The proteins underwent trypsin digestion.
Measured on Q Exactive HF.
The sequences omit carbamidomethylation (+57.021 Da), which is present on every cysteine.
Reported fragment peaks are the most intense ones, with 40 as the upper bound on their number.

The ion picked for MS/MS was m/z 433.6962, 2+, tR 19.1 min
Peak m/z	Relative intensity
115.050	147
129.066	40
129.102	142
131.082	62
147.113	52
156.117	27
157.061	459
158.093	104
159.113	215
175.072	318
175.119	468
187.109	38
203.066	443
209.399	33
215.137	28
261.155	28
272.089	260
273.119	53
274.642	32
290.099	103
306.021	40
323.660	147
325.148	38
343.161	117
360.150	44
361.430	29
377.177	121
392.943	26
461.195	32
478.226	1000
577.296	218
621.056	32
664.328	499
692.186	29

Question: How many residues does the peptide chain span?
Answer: It has 8 residues.

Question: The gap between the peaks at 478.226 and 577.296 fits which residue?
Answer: A difference of 99.070 is observed; it matches valine (V), residue mass 99.068.

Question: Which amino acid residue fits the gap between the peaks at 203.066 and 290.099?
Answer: The two peaks differ by 87.033; this matches serine (S), residue mass 87.032.

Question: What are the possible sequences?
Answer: SDSVTSDR
Confidence: 0.99

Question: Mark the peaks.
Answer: 158.093 [y1-NH3+]; 159.113 [internal SV-CO]; 175.072 [a2+]; 175.119 [y1+]; 187.109 [internal SV]; 203.066 [b2+]; 272.089 [b3-H2O+]; 273.119 [y2-NH3+]; 290.099 [b3+]; 323.660 [y6-H2O++]; 360.150 [y3-NH3+]; 377.177 [y3+]; 461.195 [y4-NH3+]; 478.226 [y4+]; 577.296 [y5+]; 664.328 [y6+]

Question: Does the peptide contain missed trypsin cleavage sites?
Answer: Count: 0.

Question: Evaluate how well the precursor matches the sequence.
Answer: The error is +0.1 ppm relative to the theoretical m/z of 433.6961.

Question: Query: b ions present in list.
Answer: b2 and b3.